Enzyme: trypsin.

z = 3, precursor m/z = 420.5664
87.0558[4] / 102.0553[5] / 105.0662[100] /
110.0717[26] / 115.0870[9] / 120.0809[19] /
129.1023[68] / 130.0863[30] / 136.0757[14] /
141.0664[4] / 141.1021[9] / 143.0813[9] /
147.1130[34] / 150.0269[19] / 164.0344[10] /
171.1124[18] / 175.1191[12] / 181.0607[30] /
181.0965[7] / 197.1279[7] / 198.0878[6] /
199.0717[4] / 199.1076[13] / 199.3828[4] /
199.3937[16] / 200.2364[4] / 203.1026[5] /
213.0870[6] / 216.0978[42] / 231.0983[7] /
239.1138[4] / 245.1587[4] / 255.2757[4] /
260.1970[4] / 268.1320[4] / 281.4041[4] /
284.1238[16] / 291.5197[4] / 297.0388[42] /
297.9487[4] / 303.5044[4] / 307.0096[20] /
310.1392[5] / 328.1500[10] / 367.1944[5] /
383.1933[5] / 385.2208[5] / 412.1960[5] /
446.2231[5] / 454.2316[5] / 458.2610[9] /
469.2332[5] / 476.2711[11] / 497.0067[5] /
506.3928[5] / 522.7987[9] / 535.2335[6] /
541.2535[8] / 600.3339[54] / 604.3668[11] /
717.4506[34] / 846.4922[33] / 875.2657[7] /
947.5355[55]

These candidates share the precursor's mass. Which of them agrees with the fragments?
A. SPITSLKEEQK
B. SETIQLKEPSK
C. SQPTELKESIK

It is C, SQPTELKESIK. Totals of matched b and y ions: 1 for A, 1 for B and 9 for C.

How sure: 99%
Peak assignments:
129.1023 → y1-H2O+
947.5355 → y8+
216.0978 → b2+
147.1130 → y1+
717.4506 → y6+
846.4922 → y7+
130.0863 → y1-NH3+
476.2711 → y4+
604.3668 → y5+
328.1500 → int PTE
522.7987 → y9++
458.2610 → y4-H2O+
198.0878 → b2-H2O+
102.0553 → imm E
310.1392 → int PTE-H2O
199.0717 → b2-NH3+
260.1970 → y2+